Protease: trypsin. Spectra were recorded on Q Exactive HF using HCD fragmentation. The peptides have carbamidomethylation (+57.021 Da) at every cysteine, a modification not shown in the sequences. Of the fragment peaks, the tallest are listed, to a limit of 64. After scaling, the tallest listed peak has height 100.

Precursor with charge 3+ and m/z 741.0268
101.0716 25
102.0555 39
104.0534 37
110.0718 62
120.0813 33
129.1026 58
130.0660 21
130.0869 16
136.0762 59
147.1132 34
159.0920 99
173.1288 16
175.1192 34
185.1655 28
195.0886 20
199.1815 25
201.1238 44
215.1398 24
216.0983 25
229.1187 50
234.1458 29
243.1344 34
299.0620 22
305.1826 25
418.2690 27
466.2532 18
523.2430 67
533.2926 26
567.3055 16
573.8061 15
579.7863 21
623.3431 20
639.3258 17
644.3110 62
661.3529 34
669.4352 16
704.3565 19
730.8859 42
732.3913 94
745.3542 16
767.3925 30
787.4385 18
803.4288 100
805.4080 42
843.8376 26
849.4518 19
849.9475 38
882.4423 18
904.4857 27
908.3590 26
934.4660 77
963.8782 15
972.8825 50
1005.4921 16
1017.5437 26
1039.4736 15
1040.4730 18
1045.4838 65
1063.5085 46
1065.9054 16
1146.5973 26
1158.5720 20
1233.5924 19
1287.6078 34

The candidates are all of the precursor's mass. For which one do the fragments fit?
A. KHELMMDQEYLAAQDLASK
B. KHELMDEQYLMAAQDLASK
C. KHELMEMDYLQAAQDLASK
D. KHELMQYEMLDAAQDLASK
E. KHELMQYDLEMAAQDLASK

Option E.

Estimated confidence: very strong, 99%
Peak labels:
* 147.1132 = y1
* 234.1458 = y2
* 305.1826 = y3
* 418.2690 = y4
* 533.2926 = y5
* 661.3529 = y6
* 732.3913 = y7
* 803.4288 = y8
* 934.4660 = y9
* 1063.5085 = y10
* 639.3258 = b5
* 767.3925 = b6
* 1045.4838 = b8
* 523.2430 = b8^2
* 1158.5720 = b9
* 579.7863 = b9^2
* 1287.6078 = b10
* 644.3110 = b10^2
* 745.3542 = b12^2
* 129.1026 = y1-H2O
* 130.0869 = y1-NH3
* 201.1238 = y4-NH3^2
* 215.1398 = EL-CO internal
* 229.1187 = DL internal
* 243.1344 = EL internal
* 101.0716 = immonium Q
* 102.0555 = immonium E
* 104.0534 = immonium M
* 110.0718 = immonium H
* 136.0762 = immonium Y
Probably co-isolated: HGSYDSLASDHSGQEDEEWLSQVEIVTHTGPHR, 5+, precursor 741.54. Ions: y1 175.1192, b2 195.0886, y4 466.2532, y5 567.3055, y6 704.3565, y7 805.4080